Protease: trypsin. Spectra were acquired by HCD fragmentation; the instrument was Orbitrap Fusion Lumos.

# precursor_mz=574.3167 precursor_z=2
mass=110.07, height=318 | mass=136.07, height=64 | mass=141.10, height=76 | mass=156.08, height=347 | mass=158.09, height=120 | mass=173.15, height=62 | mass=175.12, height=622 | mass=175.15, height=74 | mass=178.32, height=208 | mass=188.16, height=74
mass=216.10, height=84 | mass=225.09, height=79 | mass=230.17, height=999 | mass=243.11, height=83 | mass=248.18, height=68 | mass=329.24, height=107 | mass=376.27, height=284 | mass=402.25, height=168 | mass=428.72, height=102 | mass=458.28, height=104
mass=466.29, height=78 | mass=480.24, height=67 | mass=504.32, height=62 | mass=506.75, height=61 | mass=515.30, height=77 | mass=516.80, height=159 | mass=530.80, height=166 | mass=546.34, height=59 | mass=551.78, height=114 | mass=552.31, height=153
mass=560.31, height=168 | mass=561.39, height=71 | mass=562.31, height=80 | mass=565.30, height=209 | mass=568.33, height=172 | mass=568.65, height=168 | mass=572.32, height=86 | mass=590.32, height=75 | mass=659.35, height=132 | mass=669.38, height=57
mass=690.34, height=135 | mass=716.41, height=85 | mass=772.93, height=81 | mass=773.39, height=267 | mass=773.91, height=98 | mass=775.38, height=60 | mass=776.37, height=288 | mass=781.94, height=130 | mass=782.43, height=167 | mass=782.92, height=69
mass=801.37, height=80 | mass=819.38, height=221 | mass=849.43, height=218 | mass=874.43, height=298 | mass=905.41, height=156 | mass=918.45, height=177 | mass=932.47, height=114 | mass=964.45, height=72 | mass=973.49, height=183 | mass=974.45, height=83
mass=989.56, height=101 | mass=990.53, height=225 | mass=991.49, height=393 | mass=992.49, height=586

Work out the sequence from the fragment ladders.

For precursor m/z 574.3167 and charge 2+: neutral mass 1146.619 Da.

From the C-terminus, the y series, with water plus one proton (19.018) as its origin:
y1 175.12: +156.10 = R
y(n) 690.34: +515.22 = an open gap
y(n) 819.38: +129.04 = E
Gap from the last y ion to MH+: 328.25 = V with the terminal +229.16

With a proton (1.007) as the starting point, the b ladder from the N-terminus reads:
b1 329.24: +328.23 = V with the terminal +229.16
b2 458.28: +129.04 = E
b3 572.32: +114.04 = N
b4 659.35: +87.03 = S
b5 773.39: +114.04 = N
b6 874.43: +101.04 = T
b7 973.49: +99.06 = V
Gap from the last b ion to MH+ - H2O: 156.13 = R

Record: peptide [TMT6plex]-VENSNTVR, matched; mass 1146.620 Da, calculated.

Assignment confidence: 99%
Fragment ions: y1 = 175.12, y6 = 690.34, y7 = 819.38, b1 = 329.24, b2 = 458.28, b3 = 572.32, b4 = 659.35, b5 = 773.39, b6 = 874.43, b7 = 973.49, y1-NH3 = 158.09, y7-H2O = 801.37, parent-H2O(2+) = 565.30, tag ion = 230.17